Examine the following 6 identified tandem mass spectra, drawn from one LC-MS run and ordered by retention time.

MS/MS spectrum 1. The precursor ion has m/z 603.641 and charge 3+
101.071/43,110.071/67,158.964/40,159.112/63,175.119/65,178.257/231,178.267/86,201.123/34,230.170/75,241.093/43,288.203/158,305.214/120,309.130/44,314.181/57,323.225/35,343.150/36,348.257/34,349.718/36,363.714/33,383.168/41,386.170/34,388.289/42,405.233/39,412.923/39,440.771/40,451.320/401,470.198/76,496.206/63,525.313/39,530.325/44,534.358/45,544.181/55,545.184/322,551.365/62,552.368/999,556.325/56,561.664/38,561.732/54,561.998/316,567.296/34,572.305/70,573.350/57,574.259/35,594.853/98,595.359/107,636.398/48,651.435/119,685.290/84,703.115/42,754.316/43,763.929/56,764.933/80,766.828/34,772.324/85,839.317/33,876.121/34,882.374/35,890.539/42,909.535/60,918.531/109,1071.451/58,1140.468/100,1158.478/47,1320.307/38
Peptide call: ASSHSSQSQGGGSVTK(tmtpro)
Confidence in the match: 99%
Also possible: -
Calculated monoisotopic mass: 1807.8985 Da | Organism: Mus musculus
Marked peaks:
101.071/43 [imm(Q)],110.071/67 [imm(H)],158.964/40 [unassigned],159.112/63 [unassigned],175.119/65 [unassigned],178.257/231 [unassigned],178.267/86 [unassigned],201.123/34 [internal VT],230.170/75 [unassigned],241.093/43 [unassigned],288.203/158 [unassigned],305.214/120 [whole tag],309.130/44 [unassigned],314.181/57 [unassigned],323.225/35 [unassigned],343.150/36 [b7++],348.257/34 [unassigned],349.718/36 [unassigned],363.714/33 [unassigned],383.168/41 [b4],386.170/34 [unassigned],388.289/42 [unassigned],405.233/39 [unassigned],412.923/39 [unassigned],440.771/40 [unassigned],451.320/401 [y1],470.198/76 [b5],496.206/63 [unassigned],525.313/39 [unassigned],530.325/44 [unassigned],534.358/45 [y2-H2O],544.181/55 [unassigned],545.184/322 [unassigned],551.365/62 [unassigned],552.368/999 [y2],556.325/56 [unassigned],561.664/38 [unassigned],561.732/54 [unassigned],561.998/316 [unassigned],567.296/34 [unassigned],572.305/70 [unassigned],573.350/57 [unassigned],574.259/35 [unassigned],594.853/98 [unassigned],595.359/107 [unassigned],636.398/48 [unassigned],651.435/119 [y3],685.290/84 [b7],703.115/42 [unassigned],754.316/43 [b8-H2O],763.929/56 [unassigned],764.933/80 [unassigned],766.828/34 [unassigned],772.324/85 [b8],839.317/33 [unassigned],876.121/34 [unassigned],882.374/35 [b9-H2O],890.539/42 [unassigned],909.535/60 [y7],918.531/109 [unassigned],1071.451/58 [b12],1140.468/100 [b13-H2O],1158.478/47 [b13],1320.307/38 [unassigned]

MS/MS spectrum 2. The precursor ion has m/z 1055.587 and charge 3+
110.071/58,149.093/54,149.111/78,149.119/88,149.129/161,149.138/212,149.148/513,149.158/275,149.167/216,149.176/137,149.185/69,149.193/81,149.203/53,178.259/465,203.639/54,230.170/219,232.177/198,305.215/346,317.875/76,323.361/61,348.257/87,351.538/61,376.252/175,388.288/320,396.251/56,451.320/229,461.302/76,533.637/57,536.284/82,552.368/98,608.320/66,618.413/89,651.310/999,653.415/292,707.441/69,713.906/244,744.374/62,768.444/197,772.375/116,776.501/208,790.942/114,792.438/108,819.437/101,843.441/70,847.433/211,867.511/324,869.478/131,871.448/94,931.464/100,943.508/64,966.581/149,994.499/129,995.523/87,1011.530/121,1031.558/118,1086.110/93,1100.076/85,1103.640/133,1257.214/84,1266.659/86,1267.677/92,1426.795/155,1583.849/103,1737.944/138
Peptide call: (tmtpro)-AC(cam)DPVFK(tmtpro)PGPPTNAHVVDTTK(tmtpro) picked at isotope +1
Confidence in the match: 99%
Also possible: -
Calculated monoisotopic mass: 3162.7317 Da | Organism: Mus musculus
Marked peaks:
110.071/58 [imm(H)],149.093/54 [unassigned],149.111/78 [unassigned],149.119/88 [unassigned],149.129/161 [unassigned],149.138/212 [unassigned],149.148/513 [unassigned],149.158/275 [unassigned],149.167/216 [unassigned],149.176/137 [unassigned],149.185/69 [unassigned],149.193/81 [unassigned],149.203/53 [unassigned],178.259/465 [unassigned],203.639/54 [unassigned],230.170/219 [unassigned],232.177/198 [unassigned],305.215/346 [whole tag],317.875/76 [unassigned],323.361/61 [unassigned],348.257/87 [a1],351.538/61 [unassigned],376.252/175 [b1],388.288/320 [unassigned],396.251/56 [unassigned],451.320/229 [y1],461.302/76 [unassigned],533.637/57 [unassigned],536.284/82 [b2],552.368/98 [y2],608.320/66 [unassigned],618.413/89 [unassigned],651.310/999 [b3],653.415/292 [y3],707.441/69 [unassigned],713.906/244 [b7++],744.374/62 [unassigned],768.444/197 [y4],772.375/116 [unassigned],776.501/208 [internal PVFK(tmtpro)],790.942/114 [b9++],792.438/108 [y12++],819.437/101 [a5],843.441/70 [unassigned],847.433/211 [b5],867.511/324 [y5],869.478/131 [y14++],871.448/94 [unassigned],931.464/100 [unassigned],943.508/64 [unassigned],966.581/149 [y6],994.499/129 [b6],995.523/87 [unassigned],1011.530/121 [unassigned],1031.558/118 [unassigned],1086.110/93 [unassigned],1100.076/85 [unassigned],1103.640/133 [y7],1257.214/84 [y18++],1266.659/86 [unassigned],1267.677/92 [unassigned],1426.795/155 [b7],1583.849/103 [unassigned],1737.944/138 [y14]

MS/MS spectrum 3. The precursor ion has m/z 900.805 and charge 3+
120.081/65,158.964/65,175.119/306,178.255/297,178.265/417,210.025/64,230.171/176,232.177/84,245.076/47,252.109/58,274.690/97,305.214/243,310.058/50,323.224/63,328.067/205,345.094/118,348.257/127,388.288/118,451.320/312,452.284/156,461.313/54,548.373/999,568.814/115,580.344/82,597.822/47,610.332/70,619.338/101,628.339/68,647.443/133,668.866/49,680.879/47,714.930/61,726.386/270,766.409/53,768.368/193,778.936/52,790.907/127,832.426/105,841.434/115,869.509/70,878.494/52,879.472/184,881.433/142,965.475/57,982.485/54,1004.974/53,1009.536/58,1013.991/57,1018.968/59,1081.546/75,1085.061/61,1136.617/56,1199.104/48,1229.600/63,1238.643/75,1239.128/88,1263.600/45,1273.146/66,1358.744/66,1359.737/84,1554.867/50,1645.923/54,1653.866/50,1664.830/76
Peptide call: (tmtpro)-FQGEDTVM(ox)IASK(tmtpro)PYAFDR picked at isotope +1
Confidence in the match: 99%
Also possible: -
Calculated monoisotopic mass: 2698.3922 Da | Organism: Mus musculus
Marked peaks:
120.081/65 [imm(F)],158.964/65 [unassigned],175.119/306 [y1],178.255/297 [unassigned],178.265/417 [unassigned],210.025/64 [unassigned],230.171/176 [unassigned],232.177/84 [unassigned],245.076/47 [unassigned],252.109/58 [unassigned],274.690/97 [unassigned],305.214/243 [whole tag],310.058/50 [unassigned],323.224/63 [unassigned],328.067/205 [unassigned],345.094/118 [unassigned],348.257/127 [unassigned],388.288/118 [unassigned],451.320/312 [unassigned],452.284/156 [b1],461.313/54 [unassigned],548.373/999 [unassigned],568.814/115 [unassigned],580.344/82 [b2],597.822/47 [unassigned],610.332/70 [unassigned],619.338/101 [unassigned],628.339/68 [unassigned],647.443/133 [unassigned],668.866/49 [unassigned],680.879/47 [unassigned],714.930/61 [unassigned],726.386/270 [unassigned],766.409/53 [b4],768.368/193 [y6],778.936/52 [unassigned],790.907/127 [unassigned],832.426/105 [unassigned],841.434/115 [unassigned],869.509/70 [unassigned],878.494/52 [unassigned],879.472/184 [unassigned],881.433/142 [b5],965.475/57 [unassigned],982.485/54 [b6],1004.974/53 [unassigned],1009.536/58 [unassigned],1013.991/57 [unassigned],1018.968/59 [unassigned],1081.546/75 [b7],1085.061/61 [unassigned],1136.617/56 [unassigned],1199.104/48 [unassigned],1229.600/63 [unassigned],1238.643/75 [unassigned],1239.128/88 [unassigned],1263.600/45 [unassigned],1273.146/66 [unassigned],1358.744/66 [y9],1359.737/84 [y9 M+1],1554.867/50 [y11-CH4SO],1645.923/54 [unassigned],1653.866/50 [unassigned],1664.830/76 [unassigned]

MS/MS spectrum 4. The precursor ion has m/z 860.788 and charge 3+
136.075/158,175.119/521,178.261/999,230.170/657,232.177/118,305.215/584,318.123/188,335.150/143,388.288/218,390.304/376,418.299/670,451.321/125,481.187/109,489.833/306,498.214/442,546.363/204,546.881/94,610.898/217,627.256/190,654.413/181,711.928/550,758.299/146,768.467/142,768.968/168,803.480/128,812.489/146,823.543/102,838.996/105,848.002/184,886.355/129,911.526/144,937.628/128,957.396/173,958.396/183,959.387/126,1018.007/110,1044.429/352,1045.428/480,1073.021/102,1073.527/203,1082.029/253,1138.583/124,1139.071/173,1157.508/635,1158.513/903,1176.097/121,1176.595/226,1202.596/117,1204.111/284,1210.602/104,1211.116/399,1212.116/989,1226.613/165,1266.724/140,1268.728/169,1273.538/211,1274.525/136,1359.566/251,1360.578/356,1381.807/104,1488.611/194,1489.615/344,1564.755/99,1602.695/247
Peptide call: (tmtpro)-IQK(tmtpro)LESDISAQMEYC(cam)R picked at isotope +1
Confidence in the match: 99%
Also possible: -
Calculated monoisotopic mass: 2578.3380 Da | Organism: Mus musculus
Marked peaks:
136.075/158 [imm(Y)],175.119/521 [y1],178.261/999 [unassigned],230.170/657 [unassigned],232.177/118 [unassigned],305.215/584 [whole tag],318.123/188 [y2-NH3],335.150/143 [y2],388.288/218 [unassigned],390.304/376 [a1],418.299/670 [b1],451.321/125 [unassigned],481.187/109 [y3-NH3],489.833/306 [b3++],498.214/442 [y3],546.363/204 [b2],546.881/94 [unassigned],610.898/217 [b5++],627.256/190 [y4],654.413/181 [b6++],711.928/550 [b7++],758.299/146 [y5],768.467/142 [b8++],768.968/168 [b8++ M+1],803.480/128 [unassigned],812.489/146 [unassigned],823.543/102 [unassigned],838.996/105 [b10-NH3++],848.002/184 [unassigned],886.355/129 [y6],911.526/144 [b11++],937.628/128 [unassigned],957.396/173 [y7],958.396/183 [y7 M+1],959.387/126 [unassigned],1018.007/110 [unassigned],1044.429/352 [y8],1045.428/480 [y8 M+1],1073.021/102 [y15-NH3++],1073.527/203 [y15-NH3++ M+1],1082.029/253 [unassigned],1138.583/124 [unassigned],1139.071/173 [unassigned],1157.508/635 [y9],1158.513/903 [y9 M+1],1176.097/121 [unassigned],1176.595/226 [unassigned],1202.596/117 [unassigned],1204.111/284 [unassigned],1210.602/104 [unassigned],1211.116/399 [unassigned],1212.116/989 [unassigned],1226.613/165 [unassigned],1266.724/140 [unassigned],1268.728/169 [unassigned],1273.538/211 [unassigned],1274.525/136 [unassigned],1359.566/251 [y11],1360.578/356 [y11 M+1],1381.807/104 [unassigned],1488.611/194 [y12],1489.615/344 [y12 M+1],1564.755/99 [unassigned],1602.695/247 [unassigned]

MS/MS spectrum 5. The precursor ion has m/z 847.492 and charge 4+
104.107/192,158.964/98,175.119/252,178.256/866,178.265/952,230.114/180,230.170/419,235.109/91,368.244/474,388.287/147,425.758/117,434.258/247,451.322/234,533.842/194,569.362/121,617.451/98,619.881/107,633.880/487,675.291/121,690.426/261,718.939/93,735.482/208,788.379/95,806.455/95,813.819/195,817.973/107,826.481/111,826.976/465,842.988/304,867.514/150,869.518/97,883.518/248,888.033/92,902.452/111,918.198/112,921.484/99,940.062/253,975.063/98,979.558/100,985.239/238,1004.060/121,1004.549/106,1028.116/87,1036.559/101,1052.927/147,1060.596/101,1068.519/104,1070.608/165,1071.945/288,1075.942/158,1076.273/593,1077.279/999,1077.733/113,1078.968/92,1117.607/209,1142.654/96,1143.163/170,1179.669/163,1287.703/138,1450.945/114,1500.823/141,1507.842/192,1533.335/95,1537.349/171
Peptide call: (tmtpro)-ESLK(tmtpro)AELGTDLLSQLSLEDQK(tmtpro)R picked at isotope +1
Confidence in the match: 99%
Also possible: -
Calculated monoisotopic mass: 3384.9286 Da | Organism: Mus musculus
Marked peaks:
104.107/192 [unassigned],158.964/98 [unassigned],175.119/252 [y1],178.256/866 [unassigned],178.265/952 [unassigned],230.114/180 [unassigned],230.170/419 [unassigned],235.109/91 [unassigned],368.244/474 [y3++],388.287/147 [unassigned],425.758/117 [y4++],434.258/247 [b1],451.322/234 [unassigned],533.842/194 [b4++],569.362/121 [b5++],617.451/98 [unassigned],619.881/107 [unassigned],633.880/487 [b6++],675.291/121 [unassigned],690.426/261 [b7++],718.939/93 [b8++],735.482/208 [y3],788.379/95 [unassigned],806.455/95 [unassigned],813.819/195 [unassigned],817.973/107 [b10-H2O++],826.481/111 [unassigned],826.976/465 [b10++],842.988/304 [parent-NH3++++],867.514/150 [y12++],869.518/97 [unassigned],883.518/248 [b11++],888.033/92 [unassigned],902.452/111 [unassigned],918.198/112 [y19+++],921.484/99 [unassigned],940.062/253 [b12++],975.063/98 [b13-NH3++],979.558/100 [y5],985.239/238 [unassigned],1004.060/121 [y15++],1004.549/106 [unassigned],1028.116/87 [unassigned],1036.559/101 [unassigned],1052.927/147 [unassigned],1060.596/101 [y16++],1068.519/104 [unassigned],1070.608/165 [unassigned],1071.945/288 [unassigned],1075.942/158 [unassigned],1076.273/593 [unassigned],1077.279/999 [unassigned],1077.733/113 [unassigned],1078.968/92 [unassigned],1117.607/209 [unassigned],1142.654/96 [unassigned],1143.163/170 [unassigned],1179.669/163 [y7],1287.703/138 [unassigned],1450.945/114 [unassigned],1500.823/141 [unassigned],1507.842/192 [y10],1533.335/95 [unassigned],1537.349/171 [unassigned]

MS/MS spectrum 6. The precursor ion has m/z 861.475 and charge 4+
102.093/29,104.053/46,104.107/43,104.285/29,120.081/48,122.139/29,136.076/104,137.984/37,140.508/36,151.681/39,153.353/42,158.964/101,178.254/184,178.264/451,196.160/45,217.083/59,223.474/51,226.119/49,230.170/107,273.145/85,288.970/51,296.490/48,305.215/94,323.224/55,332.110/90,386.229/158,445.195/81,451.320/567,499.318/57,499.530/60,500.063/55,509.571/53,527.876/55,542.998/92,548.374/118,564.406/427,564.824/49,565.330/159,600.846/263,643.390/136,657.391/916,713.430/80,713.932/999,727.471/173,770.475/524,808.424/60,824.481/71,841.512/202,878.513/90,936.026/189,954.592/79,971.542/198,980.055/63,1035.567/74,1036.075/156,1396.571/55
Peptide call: (tmtpro)-K(tmtpro)YNDALIISEDAQMTDALNYLK(tmtpro) picked at isotope +1
Confidence in the match: 90%
Also possible: (tmtpro)-K(tmtpro)YNDALIISEDAQ(deam)MTDALNYLK(tmtpro) (prob. 10%)
Calculated monoisotopic mass: 3440.8683 Da | Organism: Mus musculus
Marked peaks, assuming the first:
102.093/29 [unassigned],104.053/46 [imm(M)],104.107/43 [unassigned],104.285/29 [unassigned],120.081/48 [unassigned],122.139/29 [unassigned],136.076/104 [imm(Y)],137.984/37 [unassigned],140.508/36 [unassigned],151.681/39 [unassigned],153.353/42 [unassigned],158.964/101 [unassigned],178.254/184 [unassigned],178.264/451 [unassigned],196.160/45 [unassigned],217.083/59 [internal SE],223.474/51 [unassigned],226.119/49 [unassigned],230.170/107 [unassigned],273.145/85 [unassigned],288.970/51 [unassigned],296.490/48 [unassigned],305.215/94 [whole tag],323.224/55 [unassigned],332.110/90 [internal SED],386.229/158 [unassigned],445.195/81 [internal ISED],451.320/567 [y1],499.318/57 [unassigned],499.530/60 [unassigned],500.063/55 [unassigned],509.571/53 [unassigned],527.876/55 [unassigned],542.998/92 [unassigned],548.374/118 [unassigned],564.406/427 [y2],564.824/49 [unassigned],565.330/159 [b4++],600.846/263 [b5++],643.390/136 [unassigned],657.391/916 [b6++],713.430/80 [unassigned],713.932/999 [b7++],727.471/173 [y3],770.475/524 [b8++],808.424/60 [unassigned],824.481/71 [y4-NH3],841.512/202 [y4],878.513/90 [b10++],936.026/189 [b11++],954.592/79 [y5],971.542/198 [b12++],980.055/63 [unassigned],1035.567/74 [b13++],1036.075/156 [b13++ M+1],1396.571/55 [unassigned]

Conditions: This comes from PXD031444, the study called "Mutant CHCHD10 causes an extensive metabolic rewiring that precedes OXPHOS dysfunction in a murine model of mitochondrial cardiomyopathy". Sample species: Mus musculus. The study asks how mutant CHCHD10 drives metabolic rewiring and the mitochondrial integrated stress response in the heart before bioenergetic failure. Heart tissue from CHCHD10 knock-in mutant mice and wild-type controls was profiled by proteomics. Sample conditions: material: heart. The digest was prepared with trypsin. The peptide ions were fragmented by HCD; the mass spectrometer was Orbitrap Fusion Lumos.